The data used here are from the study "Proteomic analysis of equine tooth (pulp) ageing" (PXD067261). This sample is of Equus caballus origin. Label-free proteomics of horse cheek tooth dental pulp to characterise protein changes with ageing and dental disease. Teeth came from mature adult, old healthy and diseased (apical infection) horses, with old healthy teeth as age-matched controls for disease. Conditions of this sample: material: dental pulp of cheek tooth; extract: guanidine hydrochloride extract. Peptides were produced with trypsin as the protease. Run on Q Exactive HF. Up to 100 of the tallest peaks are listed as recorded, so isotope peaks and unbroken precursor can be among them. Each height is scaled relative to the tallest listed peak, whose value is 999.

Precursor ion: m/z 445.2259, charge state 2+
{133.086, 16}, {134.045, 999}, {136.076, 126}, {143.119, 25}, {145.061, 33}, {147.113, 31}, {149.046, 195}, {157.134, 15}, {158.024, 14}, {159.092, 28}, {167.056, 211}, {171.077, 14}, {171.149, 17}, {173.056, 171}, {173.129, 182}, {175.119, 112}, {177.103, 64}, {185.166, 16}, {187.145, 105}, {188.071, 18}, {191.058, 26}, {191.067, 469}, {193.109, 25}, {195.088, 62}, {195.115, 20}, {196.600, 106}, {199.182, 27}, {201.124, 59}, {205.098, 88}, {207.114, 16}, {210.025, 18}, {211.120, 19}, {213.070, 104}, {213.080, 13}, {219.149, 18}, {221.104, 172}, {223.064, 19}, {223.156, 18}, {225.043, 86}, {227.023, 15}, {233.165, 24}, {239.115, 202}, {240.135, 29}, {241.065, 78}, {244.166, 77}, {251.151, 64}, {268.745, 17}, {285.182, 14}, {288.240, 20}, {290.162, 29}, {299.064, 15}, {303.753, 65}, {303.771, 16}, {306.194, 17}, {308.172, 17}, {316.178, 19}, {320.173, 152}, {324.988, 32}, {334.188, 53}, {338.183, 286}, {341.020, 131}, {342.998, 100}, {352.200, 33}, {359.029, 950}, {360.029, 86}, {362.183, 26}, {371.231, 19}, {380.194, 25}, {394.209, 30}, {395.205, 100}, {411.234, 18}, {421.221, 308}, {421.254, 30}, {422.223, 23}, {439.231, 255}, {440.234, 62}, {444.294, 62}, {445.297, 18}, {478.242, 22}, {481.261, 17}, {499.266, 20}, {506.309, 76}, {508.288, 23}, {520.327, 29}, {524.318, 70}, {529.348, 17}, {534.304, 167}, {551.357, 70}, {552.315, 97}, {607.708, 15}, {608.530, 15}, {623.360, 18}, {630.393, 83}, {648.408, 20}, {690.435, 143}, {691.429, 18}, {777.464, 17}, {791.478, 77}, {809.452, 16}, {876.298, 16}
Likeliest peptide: SLHTLFGD
Probability: 0.98
Molecular formula: C40H60N10O13
Calculated monoisotopic mass: 888.4341 Da
Bond coverage: 6 of 7
Order taken from the database: S1-L2
Fragment annotation: 134.05 -> y1+, 173.06 -> y2-H2O+, 173.13 -> a2+, 191.07 -> y2+, 201.12 -> b2+, 320.17 -> b3-H2O+, 334.19 -> LHT-H2O internal, 338.18 -> b3+, 352.20 -> LHT internal, 411.23 -> a4+, 421.22 -> b4-H2O+, 422.22 -> b4-H2O+ M+1, 439.23 -> b4+, 440.23 -> b4+ M+1, 499.27 -> HTLF internal, 524.32 -> a5+, 534.30 -> b5-H2O+, 552.32 -> b5+